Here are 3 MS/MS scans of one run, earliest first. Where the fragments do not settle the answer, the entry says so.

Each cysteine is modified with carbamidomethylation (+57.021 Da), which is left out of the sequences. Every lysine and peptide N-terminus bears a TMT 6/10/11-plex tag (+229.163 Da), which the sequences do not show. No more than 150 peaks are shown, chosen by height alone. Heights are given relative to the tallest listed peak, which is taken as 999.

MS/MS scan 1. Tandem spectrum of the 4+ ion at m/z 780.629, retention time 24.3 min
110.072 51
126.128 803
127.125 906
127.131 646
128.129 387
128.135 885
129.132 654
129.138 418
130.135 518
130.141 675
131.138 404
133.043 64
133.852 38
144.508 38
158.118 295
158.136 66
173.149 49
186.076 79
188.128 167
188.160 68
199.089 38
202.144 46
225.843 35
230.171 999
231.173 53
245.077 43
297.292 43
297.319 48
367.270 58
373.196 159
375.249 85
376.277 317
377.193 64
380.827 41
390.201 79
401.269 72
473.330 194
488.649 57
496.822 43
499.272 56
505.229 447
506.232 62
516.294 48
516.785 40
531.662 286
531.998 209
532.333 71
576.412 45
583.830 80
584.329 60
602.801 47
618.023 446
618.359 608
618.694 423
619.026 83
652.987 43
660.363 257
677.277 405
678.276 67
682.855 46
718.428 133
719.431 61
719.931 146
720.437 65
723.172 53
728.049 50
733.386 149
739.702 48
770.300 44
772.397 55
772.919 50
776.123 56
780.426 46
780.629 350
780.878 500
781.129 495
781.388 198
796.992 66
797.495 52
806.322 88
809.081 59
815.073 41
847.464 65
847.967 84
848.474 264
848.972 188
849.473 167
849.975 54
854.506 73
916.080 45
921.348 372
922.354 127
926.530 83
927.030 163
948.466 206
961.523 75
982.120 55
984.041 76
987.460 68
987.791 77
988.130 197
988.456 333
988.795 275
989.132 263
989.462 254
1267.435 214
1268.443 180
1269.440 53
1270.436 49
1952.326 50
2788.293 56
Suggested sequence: CDGDEDCADGSDEKNCVKK with an M+1 precursor (prob. 99%)
Measured neutral mass: 3118.487 Da (M+1 peak)
Peak annotations:
126.128,reporter ion
127.125,reporter ion
127.131,reporter ion
128.129,reporter ion
128.135,reporter ion
129.132,reporter ion
129.138,reporter ion
130.135,reporter ion
130.141,reporter ion
131.138,reporter ion
133.043,immonium C(cam)
230.171,cleaved tag
231.173,cleaved tag isotope
367.270,y2^2
376.277,y1
390.201,b1
488.649,y6^3
496.822,y4^2
505.229,b2
506.232,b2 isotope
531.662,y7^3
531.998,y7^3 isotope
532.333,y7^3 2nd isotope
618.023,y10^3
618.359,y10^3 isotope
618.694,y10^3 2nd isotope
619.026,y10^3 3rd isotope
677.277,b4
678.276,b4 isotope
733.386,y13^3
776.123,prec-NH3^4
796.992,y7^2
797.495,y7^2 isotope
806.322,b5
854.506,y8^2
921.348,b6
922.354,b6 isotope
926.530,y10^2
927.030,y10^2 isotope
984.041,y11^2
1267.435,b9
1268.443,b9 isotope
1269.440,b9 2nd isotope
1270.436,b9 3rd isotope

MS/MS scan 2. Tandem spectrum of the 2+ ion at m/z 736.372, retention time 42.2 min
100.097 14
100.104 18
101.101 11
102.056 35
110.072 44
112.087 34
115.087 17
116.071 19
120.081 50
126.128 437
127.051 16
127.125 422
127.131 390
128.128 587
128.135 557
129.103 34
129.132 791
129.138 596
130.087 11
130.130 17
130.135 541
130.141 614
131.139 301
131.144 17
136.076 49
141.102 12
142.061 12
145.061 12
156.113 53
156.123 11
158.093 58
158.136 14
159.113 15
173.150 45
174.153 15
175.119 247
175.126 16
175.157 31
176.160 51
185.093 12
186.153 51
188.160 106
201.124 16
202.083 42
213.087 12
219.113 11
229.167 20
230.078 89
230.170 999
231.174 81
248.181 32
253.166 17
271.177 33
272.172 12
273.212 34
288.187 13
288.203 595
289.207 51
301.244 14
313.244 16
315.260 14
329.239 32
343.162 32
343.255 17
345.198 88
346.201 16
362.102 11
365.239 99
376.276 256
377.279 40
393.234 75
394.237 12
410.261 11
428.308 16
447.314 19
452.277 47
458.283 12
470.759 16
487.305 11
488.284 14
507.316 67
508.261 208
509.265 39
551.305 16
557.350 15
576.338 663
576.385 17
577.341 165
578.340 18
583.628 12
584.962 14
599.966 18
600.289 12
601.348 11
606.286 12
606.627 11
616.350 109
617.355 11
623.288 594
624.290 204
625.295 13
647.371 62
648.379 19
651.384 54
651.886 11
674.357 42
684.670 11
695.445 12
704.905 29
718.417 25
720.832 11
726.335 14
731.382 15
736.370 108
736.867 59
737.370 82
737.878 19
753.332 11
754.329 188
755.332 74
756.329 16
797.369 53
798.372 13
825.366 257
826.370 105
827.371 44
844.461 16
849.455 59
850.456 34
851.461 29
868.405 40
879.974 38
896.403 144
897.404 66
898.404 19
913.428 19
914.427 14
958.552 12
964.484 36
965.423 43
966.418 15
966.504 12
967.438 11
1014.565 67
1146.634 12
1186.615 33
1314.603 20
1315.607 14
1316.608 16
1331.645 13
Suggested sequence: YDDMAAS[-18.0106]MK (prob. 40%); alternatively YDDMAS[-18.0106]AMK (prob. 35%)
Measured neutral mass: 1470.729 Da
Peak annotations (first sequence):
126.128,reporter ion
127.125,reporter ion
127.131,reporter ion
128.128,reporter ion
128.135,reporter ion
129.132,reporter ion
129.138,reporter ion
130.130,reporter ion
130.135,reporter ion
130.141,reporter ion
131.139,reporter ion
131.144,reporter ion
136.076,immonium Y
230.170,cleaved tag
231.174,cleaved tag isotope
362.102,DDM internal
365.239,a1
376.276,y1
377.279,y1 isotope
393.234,b1
394.237,b1 isotope
507.316,y2
508.261,b2
509.265,b2 isotope
576.338,y3
577.341,y3 isotope
578.340,y3 2nd isotope
623.288,b3
624.290,b3 isotope
625.295,b3 2nd isotope
647.371,y4
648.379,y4 isotope
718.417,y5
726.335,a4
736.370,prec^2
736.867,prec^2 isotope
737.370,prec^2 2nd isotope
737.878,prec^2 3rd isotope
754.329,b4
755.332,b4 isotope
756.329,b4 2nd isotope
797.369,a5
798.372,a5 isotope
825.366,b5
826.370,b5 isotope
827.371,b5 2nd isotope
849.455,y6
850.456,y6 isotope
851.461,y6 2nd isotope
868.405,a6
896.403,b6
897.404,b6 isotope
898.404,b6 2nd isotope
964.484,y7
965.423,b7
966.418,b7 isotope

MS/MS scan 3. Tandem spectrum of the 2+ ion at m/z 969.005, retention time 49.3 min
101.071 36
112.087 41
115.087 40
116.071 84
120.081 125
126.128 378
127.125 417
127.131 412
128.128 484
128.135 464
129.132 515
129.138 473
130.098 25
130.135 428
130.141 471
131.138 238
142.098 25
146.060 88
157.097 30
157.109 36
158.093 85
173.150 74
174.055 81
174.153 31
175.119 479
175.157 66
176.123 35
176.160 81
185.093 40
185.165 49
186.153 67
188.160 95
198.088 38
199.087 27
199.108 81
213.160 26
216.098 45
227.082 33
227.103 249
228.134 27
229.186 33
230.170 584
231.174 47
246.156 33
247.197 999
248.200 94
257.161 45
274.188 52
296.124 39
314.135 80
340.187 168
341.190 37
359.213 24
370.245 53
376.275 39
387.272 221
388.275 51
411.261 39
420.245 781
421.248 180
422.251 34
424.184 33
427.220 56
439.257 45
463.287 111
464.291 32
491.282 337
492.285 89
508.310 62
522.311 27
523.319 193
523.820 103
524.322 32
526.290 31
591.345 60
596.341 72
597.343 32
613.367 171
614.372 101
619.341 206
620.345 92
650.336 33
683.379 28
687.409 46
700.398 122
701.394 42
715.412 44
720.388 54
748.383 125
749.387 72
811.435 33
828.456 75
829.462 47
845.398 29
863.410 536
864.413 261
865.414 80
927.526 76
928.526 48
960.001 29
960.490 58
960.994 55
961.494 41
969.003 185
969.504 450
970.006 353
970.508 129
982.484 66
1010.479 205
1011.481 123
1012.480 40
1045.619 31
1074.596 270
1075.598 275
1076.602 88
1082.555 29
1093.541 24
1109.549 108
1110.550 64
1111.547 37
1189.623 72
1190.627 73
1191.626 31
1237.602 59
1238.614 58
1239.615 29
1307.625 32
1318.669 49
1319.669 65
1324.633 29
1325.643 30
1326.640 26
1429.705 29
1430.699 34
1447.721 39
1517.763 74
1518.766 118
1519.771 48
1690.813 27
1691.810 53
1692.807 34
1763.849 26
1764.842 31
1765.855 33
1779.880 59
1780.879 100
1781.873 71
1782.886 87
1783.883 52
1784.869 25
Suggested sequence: W[+3.9949]AQEDFVQSPELVR (prob. 90%)
Measured neutral mass: 1935.995 Da
Peak annotations:
101.071,immonium Q
112.087,immonium R-NH3
120.081,immonium F
126.128,reporter ion
127.125,reporter ion
127.131,reporter ion
128.128,reporter ion
128.135,reporter ion
129.132,reporter ion
129.138,reporter ion
130.135,reporter ion
130.141,reporter ion
131.138,reporter ion
157.097,SP-CO internal
157.109,y1-H2O
158.093,y1-NH3
175.119,y1
176.123,y1 isotope
185.093,SP internal
185.165,LV-CO internal
198.088,QS-H2O internal
199.108,PE-CO internal
213.160,LV internal
216.098,QS internal
227.103,PE internal
228.134,VQ internal
230.170,cleaved tag
231.174,cleaved tag isotope
257.161,y2-NH3
274.188,y2
296.124,SPE-H2O internal
314.135,SPE internal
340.187,PEL internal
341.190,PEL internal isotope
370.245,y3-NH3
387.272,y3
388.275,y3 isotope
420.245,b1
421.248,b1 isotope
422.251,b1 2nd isotope
427.220,SPEL internal
439.257,PELV internal
463.287,a2
464.291,a2 isotope
491.282,b2
492.285,b2 isotope
591.345,a3
596.341,y5-NH3
597.343,y5-NH3 isotope
613.367,y5
614.372,y5 isotope
619.341,b3
620.345,b3 isotope
683.379,y6-NH3
700.398,y6
720.388,a4
748.383,b4
749.387,b4 isotope
811.435,y7-NH3
828.456,y7
829.462,y7 isotope
845.398,b5-H2O
863.410,b5
864.413,b5 isotope
865.414,b5 2nd isotope
927.526,y8
928.526,y8 isotope
960.001,prec-H2O^2
960.490,prec-NH3^2
960.994,prec-NH3^2 isotope
961.494,prec-NH3^2 2nd isotope
969.003,prec^2
982.484,a6
1010.479,b6
1011.481,b6 isotope
1012.480,b6 2nd isotope
1074.596,y9
1075.598,y9 isotope
1076.602,y9 2nd isotope
1109.549,b7
1110.550,b7 isotope
1111.547,b7 2nd isotope
1189.623,y10
1190.627,y10 isotope
1191.626,y10 2nd isotope
1237.602,b8
1238.614,b8 isotope
1239.615,b8 2nd isotope
1318.669,y11
1319.669,y11 isotope
1324.633,b9
1325.643,b9 isotope
1326.640,b9 2nd isotope
1429.705,y12-NH3
1430.699,y12-NH3 isotope
1517.763,y13
1518.766,y13 isotope
1519.771,y13 2nd isotope

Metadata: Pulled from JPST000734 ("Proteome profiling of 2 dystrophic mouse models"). Sampled organism(s): Mus musculus. Experimental condition: strain: C57BL/6 background; material: tibialis anterior muscle; health: mixed: healthy and Duchenne muscular dystrophy models; multiplexed genotypes: wild type, mdx, mdx52 (3 mice each); fraction: IEF fraction 24. enzyme=trypsin. MS/MS on Q Exactive, fragmentation by HCD.